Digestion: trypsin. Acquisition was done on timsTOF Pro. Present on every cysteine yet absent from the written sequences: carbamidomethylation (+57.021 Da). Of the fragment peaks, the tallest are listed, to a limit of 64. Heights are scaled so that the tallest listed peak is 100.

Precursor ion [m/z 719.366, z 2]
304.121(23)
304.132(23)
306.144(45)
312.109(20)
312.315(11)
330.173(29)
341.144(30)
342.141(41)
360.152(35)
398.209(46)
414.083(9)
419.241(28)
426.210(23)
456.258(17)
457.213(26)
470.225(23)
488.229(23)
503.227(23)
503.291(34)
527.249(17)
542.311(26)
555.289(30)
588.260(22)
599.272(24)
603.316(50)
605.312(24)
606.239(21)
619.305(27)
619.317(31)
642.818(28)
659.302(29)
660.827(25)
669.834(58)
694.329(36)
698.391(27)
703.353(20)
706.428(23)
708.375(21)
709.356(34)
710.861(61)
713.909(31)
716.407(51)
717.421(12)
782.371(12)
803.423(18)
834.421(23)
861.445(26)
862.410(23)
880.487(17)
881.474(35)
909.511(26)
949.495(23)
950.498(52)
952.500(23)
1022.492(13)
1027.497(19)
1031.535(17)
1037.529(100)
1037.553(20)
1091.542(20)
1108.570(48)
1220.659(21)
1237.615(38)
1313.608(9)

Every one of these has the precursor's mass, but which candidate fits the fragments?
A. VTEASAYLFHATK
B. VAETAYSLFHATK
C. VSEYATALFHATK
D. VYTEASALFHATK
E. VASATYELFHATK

A, peptide VTEASAYLFHATK. b and y ion matches: 10 for A, 5 for B, 4 for C, 4 for D and 5 for E.

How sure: 99%
Assignments:
456.258	y4
603.316	y5
716.407	y6
950.498	y8
1037.553	y9
1108.570	y10
1237.615	y11
619.317	y11²⁺
669.834	y12²⁺
488.229	b5
698.391	y6-H2O
861.445	y7-H2O
1091.542	y10-NH3
660.827	y12-H2O²⁺
470.225	b5-H2O
710.861	precursor-NH3²⁺